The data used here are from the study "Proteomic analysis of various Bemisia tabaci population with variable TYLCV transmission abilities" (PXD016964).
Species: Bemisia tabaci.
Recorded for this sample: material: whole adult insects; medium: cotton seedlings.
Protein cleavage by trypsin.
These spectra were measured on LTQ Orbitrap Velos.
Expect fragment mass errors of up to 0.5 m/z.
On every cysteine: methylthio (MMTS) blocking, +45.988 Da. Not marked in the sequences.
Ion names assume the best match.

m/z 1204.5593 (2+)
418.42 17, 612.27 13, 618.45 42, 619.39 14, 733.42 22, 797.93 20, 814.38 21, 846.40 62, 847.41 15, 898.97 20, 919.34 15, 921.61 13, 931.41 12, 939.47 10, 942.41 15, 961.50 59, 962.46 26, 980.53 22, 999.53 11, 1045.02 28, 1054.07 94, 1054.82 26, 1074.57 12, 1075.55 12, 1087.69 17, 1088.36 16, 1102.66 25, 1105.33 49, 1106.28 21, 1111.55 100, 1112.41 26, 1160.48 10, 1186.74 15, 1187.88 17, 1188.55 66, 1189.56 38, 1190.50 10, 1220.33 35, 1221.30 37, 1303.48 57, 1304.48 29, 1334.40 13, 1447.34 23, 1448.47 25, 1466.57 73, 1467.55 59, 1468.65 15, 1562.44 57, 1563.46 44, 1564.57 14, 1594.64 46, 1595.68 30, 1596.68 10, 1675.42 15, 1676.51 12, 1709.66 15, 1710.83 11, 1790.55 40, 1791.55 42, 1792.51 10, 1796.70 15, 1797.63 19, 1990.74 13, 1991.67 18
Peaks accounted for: 612.27: b5; 618.45: y6; 619.39: y6+i; 733.42: y7; 797.93: y14^2; 814.38: b7; 846.40: y8; 847.41: y8+i; 898.97: y16^2; 939.47: b16^2; 942.41: b8; 961.50: y9; 962.46: y9+i; 980.53: y17^2; 1045.02: y18-H2O^2; 1054.07: y18^2; 1074.57: y10; 1088.36: b9-NH3; 1105.33: b9; 1106.28: b9+i; 1111.55: y19^2; 1188.55: y11; 1189.56: y11+i; 1220.33: b10; 1303.48: y12; 1304.48: y12+i; 1334.40: b11; 1447.34: b12; 1466.57: y13; 1467.55: y13+i; 1562.44: b13; 1563.46: b13+i; 1594.64: y14; 1595.68: y14+i; 1675.42: b14; 1676.51: b14+i; 1709.66: y15; 1710.83: y15+i; 1790.55: b15; 1791.55: b15+i; 1796.70: y16; 1797.63: y16+i; 1990.74: b17; 1991.67: b17+i
Peptide: ADDFYSDKYDNIDLDSILASK
Confidence: 99%
Alternative assignments: none close
Calculated monoisotopic mass: 2407.1067 Da
Error: -1.1 ppm
Explained intensity: 81%
Bonds covered: 16 of 20
Observed mass: 2407.104 Da
Peptide ends: one end was not made by the enzyme
Stretches of unproven order: A1-D2, L18-K21